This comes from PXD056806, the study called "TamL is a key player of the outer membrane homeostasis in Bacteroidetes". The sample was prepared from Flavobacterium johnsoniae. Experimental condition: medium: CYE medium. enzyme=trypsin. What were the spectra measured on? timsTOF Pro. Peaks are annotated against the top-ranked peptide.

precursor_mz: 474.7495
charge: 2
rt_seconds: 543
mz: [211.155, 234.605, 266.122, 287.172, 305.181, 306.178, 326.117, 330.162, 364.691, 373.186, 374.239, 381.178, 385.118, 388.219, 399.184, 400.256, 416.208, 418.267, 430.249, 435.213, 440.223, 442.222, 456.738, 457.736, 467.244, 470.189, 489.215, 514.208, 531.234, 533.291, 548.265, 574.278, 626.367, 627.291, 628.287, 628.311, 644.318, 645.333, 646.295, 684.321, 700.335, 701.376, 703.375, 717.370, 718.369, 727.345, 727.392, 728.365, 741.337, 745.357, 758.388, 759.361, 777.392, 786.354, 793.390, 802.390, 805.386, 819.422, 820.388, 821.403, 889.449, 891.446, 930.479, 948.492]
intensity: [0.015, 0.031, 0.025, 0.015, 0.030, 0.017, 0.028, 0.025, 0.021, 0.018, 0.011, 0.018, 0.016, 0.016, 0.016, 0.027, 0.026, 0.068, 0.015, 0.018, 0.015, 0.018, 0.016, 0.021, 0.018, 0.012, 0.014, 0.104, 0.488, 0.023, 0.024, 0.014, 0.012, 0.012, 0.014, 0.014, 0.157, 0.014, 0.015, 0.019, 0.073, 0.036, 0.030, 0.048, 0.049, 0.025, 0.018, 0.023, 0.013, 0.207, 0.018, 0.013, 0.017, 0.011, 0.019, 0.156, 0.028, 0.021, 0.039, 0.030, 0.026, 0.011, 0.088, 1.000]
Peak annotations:
mz,ion
305.181,y3+
418.267,y4+
533.291,y5+
416.208,b3+
531.234,b4+
266.122,b4++
644.318,b5+
745.357,b6+
373.186,b6++
802.390,b7+
287.172,y3-H2O+
400.256,y4-H2O+
399.184,b3-NH3+
514.208,b4-NH3+
627.291,b5-NH3+
727.345,b6-H2O+
388.219,a3+
717.370,a6+
948.492,prec+
Proposed peptide: RVC(cam)DLTGK
Chance of being right: 0.98
Mods: carbamidomethylation on C3; Formula: C38H69N13O13S; Precursor mass error: -1.5 ppm; Explained intensity: 71%; Bonds covered: 5 of 7; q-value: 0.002; Protein's organism: Flavobacterium johnsoniae; Peptide ends: one end was not made by the enzyme; Order taken from the database: R1-C3